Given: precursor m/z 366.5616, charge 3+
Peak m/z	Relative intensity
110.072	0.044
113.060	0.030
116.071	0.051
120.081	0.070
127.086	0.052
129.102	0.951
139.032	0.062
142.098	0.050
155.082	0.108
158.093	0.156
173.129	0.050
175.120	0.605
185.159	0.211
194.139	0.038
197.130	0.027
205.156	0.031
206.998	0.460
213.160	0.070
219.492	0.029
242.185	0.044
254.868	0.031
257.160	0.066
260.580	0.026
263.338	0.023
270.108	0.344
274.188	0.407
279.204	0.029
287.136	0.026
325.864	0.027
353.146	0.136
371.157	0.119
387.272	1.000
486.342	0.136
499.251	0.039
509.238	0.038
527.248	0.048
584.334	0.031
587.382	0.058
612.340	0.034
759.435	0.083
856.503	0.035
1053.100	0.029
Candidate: LKPGDTVLVR
Probability correct: 0.98
Modifications: none | Chemical formula: C49H88N14O14 | Calculated mass: 1096.6604 Da | Intensity explained: 57% | Protein's organism: Pyrococcus furiosus
Assigned peaks: 127.09: int PG-CO; 155.08: int PG; 158.09: y1-NH3; 175.12: y1; 194.14: y3²⁺; 213.16: int VL; 242.19: b2; 257.16: y2-NH3; 270.11: int PGD; 274.19: y2; 371.16: int PGDT; 387.27: y3; 486.34: y4; 587.38: y5; 612.34: b6; 759.44: y7; 856.50: y8

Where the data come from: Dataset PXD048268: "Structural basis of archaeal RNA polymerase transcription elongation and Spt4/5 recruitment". Sample from Pyrococcus furiosus. Sample details: material: His-tag affinity eluate from cell lysate; genotype: His-tagged rpoD (RNA polymerase subunit D); treatment: pulldown bait: His-tagged RNA polymerase; time: 12 hours growth; medium: half-strength SME with yeast extract, peptone, pyruvate; setting: 95 °C, anaerobic. The digestion used trypsin. Instrument = Q Exactive HF.